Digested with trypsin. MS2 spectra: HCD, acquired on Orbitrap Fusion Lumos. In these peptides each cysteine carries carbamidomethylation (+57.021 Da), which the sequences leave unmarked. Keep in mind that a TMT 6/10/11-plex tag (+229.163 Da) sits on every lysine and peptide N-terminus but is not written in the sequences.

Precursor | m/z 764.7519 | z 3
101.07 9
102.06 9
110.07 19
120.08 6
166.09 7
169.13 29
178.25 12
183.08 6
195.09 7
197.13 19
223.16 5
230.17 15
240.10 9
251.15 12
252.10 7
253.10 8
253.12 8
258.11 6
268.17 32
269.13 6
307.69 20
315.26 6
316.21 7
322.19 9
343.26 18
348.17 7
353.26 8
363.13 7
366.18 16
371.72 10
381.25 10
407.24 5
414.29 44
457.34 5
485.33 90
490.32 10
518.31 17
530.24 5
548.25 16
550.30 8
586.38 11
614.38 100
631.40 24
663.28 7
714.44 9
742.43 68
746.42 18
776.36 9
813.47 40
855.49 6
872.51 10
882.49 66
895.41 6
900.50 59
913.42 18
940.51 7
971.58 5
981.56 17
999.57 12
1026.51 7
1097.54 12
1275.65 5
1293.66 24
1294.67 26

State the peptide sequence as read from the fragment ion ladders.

Taking the precursor at m/z 764.7519 with its charge of 3+, we get a neutral mass of 2291.234 Da.

y series, C-terminal end first, starting from the mass of water plus a proton (19.018):
y1 166.09: +147.07 = F
y2 253.12: +87.03 = S
y(n) 548.25: +295.13 = a gap (residues unknown)
y(n) 663.28: +115.03 = D
y(n) 776.36: +113.08 = L/I
y(n) 913.42: +137.06 = H
y(n) 1026.51: +113.09 = L/I
y(n) 1097.54: +71.03 = A
y(n) 1293.66: +196.12 = possibly P + V (order not shown)
Beyond the last y ion, up to the whole peptide (MH+): 998.58 = a gap (residues unknown)

b series (read from the N-terminus; start 1.007, a proton):
b1 343.26: +342.25 = L/I with the terminal +229.16
b2 414.29: +71.03 = A
b3 485.33: +71.04 = A
b4 614.38: +129.05 = E
b5 742.43: +128.05 = Q
b6 813.47: +71.04 = A
b7 900.50: +87.03 = S
b8 999.57: +99.07 = V

Sequence with mass gaps: LAAEQASV<gap 196.12>ALHLD<gap 295.13>SF. Each L may be isoleucine.

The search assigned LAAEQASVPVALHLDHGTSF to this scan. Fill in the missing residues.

- PV: calculated 196.121, observed 196.12
- HGT: calculated 295.128, observed 295.13
The whole peptide comes to 2291.211 Da, against 2291.234 measured.

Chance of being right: 0.99
Matched peaks: 101.07 = immonium Q | 102.06 = immonium E | 110.07 = immonium H | 120.08 = immonium F | 166.09 = y1 | 169.13 = internal-VP-CO | 195.09 = internal-HG | 197.13 = internal-VP | 223.16 = internal-LH-CO | 230.17 = cleaved tag | 240.10 = internal-EQ-H2O | 251.15 = internal-LH | 253.10 = internal-DH | 253.12 = y2 | 258.11 = internal-EQ | 268.17 = internal-PVA | 315.26 = a1 | 322.19 = internal-ALH | 343.26 = b1 | 366.18 = internal-HLD | 381.25 = internal-PVAL | 414.29 = b2 | 457.34 = a3 | 485.33 = b3 | 518.31 = internal-PVALH | 530.24 = y5-H2O | 548.25 = y5 | 586.38 = a4 | 614.38 = b4 | 631.40 = internal-PVALHL | 663.28 = y6 | 714.44 = a5 | 742.43 = b5 | 776.36 = y7 | 813.47 = b6 | 872.51 = a7 | 882.49 = b7-H2O | 895.41 = y8-H2O | 900.50 = b7 | 913.42 = y8 | 971.58 = a8 | 981.56 = b8-H2O | 999.57 = b8 | 1026.51 = y9 | 1097.54 = y10 | 1275.65 = y12-H2O | 1293.66 = y12 | 1294.67 = y12 isotope